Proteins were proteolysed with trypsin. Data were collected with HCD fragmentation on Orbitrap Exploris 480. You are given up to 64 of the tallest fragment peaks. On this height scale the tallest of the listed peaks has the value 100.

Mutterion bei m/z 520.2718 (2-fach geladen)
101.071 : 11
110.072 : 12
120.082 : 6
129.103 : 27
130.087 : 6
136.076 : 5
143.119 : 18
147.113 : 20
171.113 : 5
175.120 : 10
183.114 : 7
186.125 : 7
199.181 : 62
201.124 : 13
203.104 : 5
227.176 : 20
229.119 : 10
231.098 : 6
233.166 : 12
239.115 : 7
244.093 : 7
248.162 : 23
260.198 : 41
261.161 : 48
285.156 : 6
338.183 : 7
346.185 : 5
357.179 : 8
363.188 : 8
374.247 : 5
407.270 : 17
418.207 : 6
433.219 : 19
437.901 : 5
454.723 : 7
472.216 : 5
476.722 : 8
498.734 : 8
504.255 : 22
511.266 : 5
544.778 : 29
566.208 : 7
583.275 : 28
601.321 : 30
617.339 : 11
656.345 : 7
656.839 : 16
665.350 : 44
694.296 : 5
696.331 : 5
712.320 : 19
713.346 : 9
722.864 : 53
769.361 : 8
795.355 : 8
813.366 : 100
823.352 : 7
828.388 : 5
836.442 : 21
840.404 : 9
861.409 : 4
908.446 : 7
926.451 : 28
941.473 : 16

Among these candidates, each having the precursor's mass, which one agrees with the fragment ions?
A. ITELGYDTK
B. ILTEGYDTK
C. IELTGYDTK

B, that is, ILTEGYDTK. Matched ions (b and y): 5 for A, 8 for B and 5 for C.

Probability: 99%
Peak annotations: y1+ = 147.11, y2+ = 248.16, y3+ = 363.19, y5+ = 583.28, y6+ = 712.32, y7+ = 813.37, y8+ = 926.45, b2+ = 227.18, y1-H2O+ = 129.10, y1-NH3+ = 130.09, y7-H2O+ = 795.36, y8-H2O+ = 908.45, y8-H2O++ = 454.72, a2+ = 199.18, precursor-H2O++ = 511.27, imm Y = 136.08